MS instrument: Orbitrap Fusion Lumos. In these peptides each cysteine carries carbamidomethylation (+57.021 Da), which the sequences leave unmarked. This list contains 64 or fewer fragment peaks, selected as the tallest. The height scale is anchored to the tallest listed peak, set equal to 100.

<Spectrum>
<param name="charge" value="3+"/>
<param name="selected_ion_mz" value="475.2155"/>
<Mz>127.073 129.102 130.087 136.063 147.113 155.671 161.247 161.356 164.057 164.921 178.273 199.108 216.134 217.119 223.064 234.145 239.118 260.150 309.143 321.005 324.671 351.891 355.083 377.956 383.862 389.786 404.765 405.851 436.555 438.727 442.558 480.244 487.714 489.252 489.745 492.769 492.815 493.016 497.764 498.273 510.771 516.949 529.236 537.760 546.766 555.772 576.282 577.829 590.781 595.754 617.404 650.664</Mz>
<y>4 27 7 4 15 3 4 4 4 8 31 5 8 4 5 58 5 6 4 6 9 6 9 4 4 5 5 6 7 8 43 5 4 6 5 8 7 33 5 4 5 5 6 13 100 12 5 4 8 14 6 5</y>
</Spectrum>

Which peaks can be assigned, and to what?
147.113 is y1+; 234.145 is y2+; 487.714 is b7++; 595.754 is b9++; 129.102 is y1-H2O+; 130.087 is y1-NH3+; 216.134 is y2-H2O+; 217.119 is y2-NH3+; 260.150 is b4-H3PO4++; 324.671 is b5-H3PO4++; 438.727 is b7-H3PO4++; 489.252 is b8-H3PO4++; 529.236 is b8-H2O++; 546.766 is b9-H3PO4++; 442.558 is precursor-H3PO4+++; 489.745 is b8-H3PO4++ isotope

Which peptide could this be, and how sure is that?
RRHS[Phospho]EVETDSK 0.99